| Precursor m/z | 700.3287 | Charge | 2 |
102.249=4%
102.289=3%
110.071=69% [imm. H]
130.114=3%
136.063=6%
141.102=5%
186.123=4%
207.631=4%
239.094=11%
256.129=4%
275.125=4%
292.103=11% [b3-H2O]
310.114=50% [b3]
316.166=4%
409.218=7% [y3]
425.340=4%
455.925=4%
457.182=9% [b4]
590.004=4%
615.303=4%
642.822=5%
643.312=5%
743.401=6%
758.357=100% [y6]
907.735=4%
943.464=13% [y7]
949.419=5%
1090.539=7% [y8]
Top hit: DGHFK(cam)PHDFSR
Reliability: fairly confident
Alternative assignments: none
Chemical formula: C62H86N20O18 | Calculated monoisotopic mass: 1398.6429 Da | Intensity explained: 74% | Cleavages seen: 4 of 10 | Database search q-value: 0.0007 | Precursor neutral mass: 1398.643 Da | Order taken from the database: D1-H3, P6-D8, F9-R11

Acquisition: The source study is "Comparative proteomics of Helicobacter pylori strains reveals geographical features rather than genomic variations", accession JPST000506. Recorded for this sample: organism: Helicobacter pylori. The peptides come from proteins digested with trypsin.